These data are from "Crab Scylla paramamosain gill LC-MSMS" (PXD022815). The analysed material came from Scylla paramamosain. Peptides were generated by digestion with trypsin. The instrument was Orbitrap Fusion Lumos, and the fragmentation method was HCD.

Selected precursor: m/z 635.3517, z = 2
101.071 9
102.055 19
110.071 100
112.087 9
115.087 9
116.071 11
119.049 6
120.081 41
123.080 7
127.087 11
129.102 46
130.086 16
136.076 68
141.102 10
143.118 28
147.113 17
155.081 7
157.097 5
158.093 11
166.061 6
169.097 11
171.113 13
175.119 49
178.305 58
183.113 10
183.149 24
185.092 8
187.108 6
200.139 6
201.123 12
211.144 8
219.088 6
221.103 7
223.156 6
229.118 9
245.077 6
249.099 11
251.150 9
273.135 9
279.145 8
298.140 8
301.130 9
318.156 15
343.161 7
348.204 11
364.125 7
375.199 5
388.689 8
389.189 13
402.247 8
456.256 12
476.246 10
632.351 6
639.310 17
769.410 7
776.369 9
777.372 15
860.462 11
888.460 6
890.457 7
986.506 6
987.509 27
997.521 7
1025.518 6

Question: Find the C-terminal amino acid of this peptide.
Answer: Arginine, i.e. R.

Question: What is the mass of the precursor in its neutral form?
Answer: Subtract 1.00728 from the m/z and multiply the result by 2: 1268.689 Da.

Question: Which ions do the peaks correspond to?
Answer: 175.119: y1, 375.199: y3, 476.246: y4, 639.310: y5, 776.369: y6, 388.689: y6^2+, 986.506: y8, 171.113: b2, 158.093: y1-17, 143.118: a2, 348.204: PIH internal, 102.055: imm(E), 110.071: imm(H), 112.087: imm(R-17), 136.076: imm(Y)

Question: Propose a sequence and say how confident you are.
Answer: GIIPIHYTAER, confident, 99%

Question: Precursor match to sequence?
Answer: Calculated m/z: 635.3511; error: +0.9 ppm.

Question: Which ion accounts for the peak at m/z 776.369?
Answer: That's y6 at m/z 776.369, in other words the last 6 residues (HYTAER), charge 1+.

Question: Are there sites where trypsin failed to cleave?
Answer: None were missed.

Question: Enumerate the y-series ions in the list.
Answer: y1, y3, y4, y5, y6 and y8.